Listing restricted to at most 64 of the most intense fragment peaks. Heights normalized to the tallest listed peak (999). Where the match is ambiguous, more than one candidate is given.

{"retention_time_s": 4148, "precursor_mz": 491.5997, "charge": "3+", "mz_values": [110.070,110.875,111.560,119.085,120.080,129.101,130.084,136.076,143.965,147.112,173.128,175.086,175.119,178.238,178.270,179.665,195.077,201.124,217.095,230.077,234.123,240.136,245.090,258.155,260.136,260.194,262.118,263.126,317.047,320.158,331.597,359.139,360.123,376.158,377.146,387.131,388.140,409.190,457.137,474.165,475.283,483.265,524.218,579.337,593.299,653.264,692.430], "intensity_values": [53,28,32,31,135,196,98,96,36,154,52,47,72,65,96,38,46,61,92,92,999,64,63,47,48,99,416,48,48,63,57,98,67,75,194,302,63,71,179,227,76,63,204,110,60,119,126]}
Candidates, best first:
* RHDDEKLTAFLK (0.99)
Modifications: none
Chemical formula: C65H105N19O20
Calculated monoisotopic mass: 1471.7783 Da
Backbone bonds with an ion: 7 of 11
Order not fixed by the main ion series: R1-D3, T8-F10
Annotated peaks: 110.070 is H immonium, 120.080 is F immonium, 129.101 is y1-18, 130.084 is y1-17, 147.112 is y1, 260.194 is y2, 320.158 is TAF internal, 409.190 is b3, 475.283 is y8^2, 524.218 is b4, 579.337 is y5, 653.264 is b5, 692.430 is y6

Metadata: Recorded for this sample: organism: Saccharomyces cerevisiae. The enzyme used for digestion was trypsin. Fragmentation type: HCD.